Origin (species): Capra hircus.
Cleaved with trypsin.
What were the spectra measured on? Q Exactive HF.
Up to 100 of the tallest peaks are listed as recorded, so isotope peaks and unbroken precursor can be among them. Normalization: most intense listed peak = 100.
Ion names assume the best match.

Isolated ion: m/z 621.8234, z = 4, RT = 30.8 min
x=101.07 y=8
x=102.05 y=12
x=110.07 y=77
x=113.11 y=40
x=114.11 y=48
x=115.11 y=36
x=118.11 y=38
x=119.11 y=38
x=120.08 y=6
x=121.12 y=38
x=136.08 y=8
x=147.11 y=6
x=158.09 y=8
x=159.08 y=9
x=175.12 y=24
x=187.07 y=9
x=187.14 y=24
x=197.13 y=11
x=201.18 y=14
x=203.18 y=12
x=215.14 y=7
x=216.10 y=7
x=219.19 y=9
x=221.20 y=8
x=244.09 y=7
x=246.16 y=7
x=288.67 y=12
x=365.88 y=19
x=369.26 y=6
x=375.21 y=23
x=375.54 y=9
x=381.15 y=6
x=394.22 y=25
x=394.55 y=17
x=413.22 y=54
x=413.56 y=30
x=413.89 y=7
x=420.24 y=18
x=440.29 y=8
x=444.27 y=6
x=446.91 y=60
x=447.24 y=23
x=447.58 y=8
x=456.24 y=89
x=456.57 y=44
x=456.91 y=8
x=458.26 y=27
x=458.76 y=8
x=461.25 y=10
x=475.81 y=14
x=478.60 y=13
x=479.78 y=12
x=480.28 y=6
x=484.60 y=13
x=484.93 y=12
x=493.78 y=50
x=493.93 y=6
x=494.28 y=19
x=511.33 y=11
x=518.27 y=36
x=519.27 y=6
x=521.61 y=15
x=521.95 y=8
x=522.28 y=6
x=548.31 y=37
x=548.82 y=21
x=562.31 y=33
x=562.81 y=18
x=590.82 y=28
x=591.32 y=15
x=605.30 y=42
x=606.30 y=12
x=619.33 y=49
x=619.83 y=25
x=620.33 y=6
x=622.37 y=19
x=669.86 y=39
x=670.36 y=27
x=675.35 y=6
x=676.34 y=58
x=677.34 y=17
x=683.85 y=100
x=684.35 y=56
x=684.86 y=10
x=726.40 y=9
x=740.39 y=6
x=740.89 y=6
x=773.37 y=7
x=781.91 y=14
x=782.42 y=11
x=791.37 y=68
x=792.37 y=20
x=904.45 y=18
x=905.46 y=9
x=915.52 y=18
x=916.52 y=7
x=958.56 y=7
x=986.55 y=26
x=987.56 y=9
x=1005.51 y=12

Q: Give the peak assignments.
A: 175.12: y1 +R; 246.16: y2 +A; 461.25: y4 +SQ; 518.27: y5 +G; 605.30: y6 +S; 676.34: y7 +A; 791.37: y8 +D; 904.45: y9 +L; 420.24: b1 +(itraq8)-D; 288.67: b2²⁺ +R; 915.52: b5 +PLE; 458.26: b5²⁺; 986.55: b6 +A; 493.78: b6²⁺; 562.31: b7²⁺ +H; 375.21: b7³⁺; 590.82: b8²⁺ +G; 394.22: b8³⁺; 619.33: b9²⁺ +G; 413.22: b9³⁺; 683.85: b10²⁺ +E; 456.24: b10³⁺; 740.39: b11²⁺ +I; 493.93: b11³⁺; 675.35: b17³⁺; 158.09: y1-NH3; 781.91: b12-H2O²⁺; 958.56: a6; 159.08: AS internal; 187.07: GE internal; 187.14: IT-CO internal; 197.13: IT-H2O internal; 215.14: IT internal; 216.10: SQ internal; 244.09: GGE internal; 381.15: HGGE internal; 101.07: immonium Q; 102.05: immonium E; 110.07: immonium H; 113.11: reporter; 114.11: reporter; 115.11: reporter; 118.11: reporter; 119.11: reporter; 121.12: reporter; 375.54: b7³⁺ M+1; 394.55: b8³⁺ M+1; 413.56: b9³⁺ M+1; 413.89: b9³⁺ M+2; 456.57: b10³⁺ M+1; 456.91: b10³⁺ M+2; 458.76: b5²⁺ M+1; 494.28: b6²⁺ M+1; 519.27: y5 M+1; 562.81: b7²⁺ M+1; 591.32: b8²⁺ M+1; 619.83: b9²⁺ M+1; 620.33: b9²⁺ M+2; 677.34: y7 M+1; 684.35: b10²⁺ M+1; 684.86: b10²⁺ M+2; 740.89: b11²⁺ M+1; 782.42: b12-H2O²⁺ M+1; 792.37: y8 M+1; 905.46: y9 M+1; 916.52: b5 M+1; 987.56: b6 M+1

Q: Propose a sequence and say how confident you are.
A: (itraq8)-DRPLEAHGGEITLDASGSQAR
ID confidence: 99%

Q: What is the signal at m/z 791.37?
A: The peak at m/z 791.37 is the ion y8, which here means the last 8 residues (DASGSQAR), charge 1+.

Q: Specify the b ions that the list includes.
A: b1, b2, b5, b6, b7, b8, b9, b10, b11 and b17.

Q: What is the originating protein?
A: calcium/calmodulin-dependent protein kinase (A0A8C2S6X1), residues 72 to 92; the same sequence is also encoded elsewhere (other genes: 5).

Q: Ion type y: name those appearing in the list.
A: y1, y2, y4, y5, y6, y7, y8 and y9.